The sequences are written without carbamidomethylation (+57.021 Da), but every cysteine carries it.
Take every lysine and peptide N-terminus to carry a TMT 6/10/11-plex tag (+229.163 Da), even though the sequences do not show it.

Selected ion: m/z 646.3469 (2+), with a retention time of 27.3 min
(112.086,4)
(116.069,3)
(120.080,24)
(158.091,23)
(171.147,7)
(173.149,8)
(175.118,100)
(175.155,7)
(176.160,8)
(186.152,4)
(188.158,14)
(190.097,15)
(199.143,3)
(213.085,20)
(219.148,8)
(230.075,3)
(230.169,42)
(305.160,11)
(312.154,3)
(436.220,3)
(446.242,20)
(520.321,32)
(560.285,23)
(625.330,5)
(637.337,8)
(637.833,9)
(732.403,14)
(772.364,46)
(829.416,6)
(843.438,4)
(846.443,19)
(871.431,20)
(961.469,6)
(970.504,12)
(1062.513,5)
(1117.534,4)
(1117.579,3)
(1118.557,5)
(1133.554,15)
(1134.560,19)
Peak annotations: 175.118 is y1, 520.321 is y4, 732.403 is y6, 846.443 is y7, 961.469 is y8, 446.242 is b2, 560.285 is b3, 772.364 is b5, 871.431 is b6, 970.504 is b7, 158.091 is y1-NH3, 305.160 is y2-NH3, 829.416 is y7-NH3, 843.438 is a6, 637.337 is p-H2O^2, 637.833 is p-NH3^2, 171.147 is int(VV-CO), 199.143 is int(VV), 213.085 is int(PD), 230.075 is int(DN), 312.154 is int(PDV), 112.086 is immonium R-NH3, 120.080 is immonium F, 230.169 is whole tag
Proposed sequence: TDNPDVVFR
Estimated confidence: 0.99
PTMs: only the fixed ones
Formula: C54[13C]4H91N14[15N]O18
Theoretical neutral mass: 1290.6771 Da
Intensity explained: 78%
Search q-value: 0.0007
Precursor neutral mass: 1290.679 Da

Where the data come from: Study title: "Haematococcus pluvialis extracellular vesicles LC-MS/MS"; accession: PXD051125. The study profiles the proteins of extracellular vesicles isolated from the culture medium of the microalga Haematococcus pluvialis at three growth stages (green vegetative motile, green nonmotile, red nonmotile cyst), grown under high light and sodium acetate stress. Two biological replicates per stage were TMT-labelled, pooled, and fractionated by HPLC before LC-MS/MS. Conditions of this sample: organism: Haematococcus pluvialis; material: extracellular vesicles from culture medium; treatment: high light (350 µmol/m2/s) and sodium acetate (45 mM) stress; extract: exosome protein extraction kit, tryptic peptides; method: TMT labelling, HPLC fractionation, LC-MS/MS. Protein cleavage by trypsin.